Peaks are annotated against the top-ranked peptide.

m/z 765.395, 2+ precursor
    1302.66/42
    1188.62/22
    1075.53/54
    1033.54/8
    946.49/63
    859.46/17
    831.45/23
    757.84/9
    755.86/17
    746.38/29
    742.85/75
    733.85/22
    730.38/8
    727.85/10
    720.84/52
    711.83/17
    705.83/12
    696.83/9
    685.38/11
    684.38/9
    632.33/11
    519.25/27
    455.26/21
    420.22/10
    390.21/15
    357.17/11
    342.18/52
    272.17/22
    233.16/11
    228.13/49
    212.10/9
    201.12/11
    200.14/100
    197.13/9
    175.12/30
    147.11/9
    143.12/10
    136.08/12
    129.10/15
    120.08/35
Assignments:
ion	m/z
y1 +R	175.12
y3 +TN	390.21
y4 +E	519.25
y5 +I	632.33
y6 +N	746.38
y7 +L	859.46
y8 +S	946.49
y9 +E	1075.53
y10 +L	1188.62
y11 +N	1302.66
b2 +[Carbamidomethyl]-GL	228.13
b3 +N	342.18
b4 +L	455.26
a2	200.14
int. SL	201.12
int. NLE	357.17
Possible sequences:
* [Carbamidomethyl]-GLNLESLNIETNR | medium
Precursor neutral mass: 1528.775 Da

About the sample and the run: The sample: organism: Synechococcus; treatment: cyanophage infection. Digestion protease: trypsin. Instrument: Q Exactive, HCD.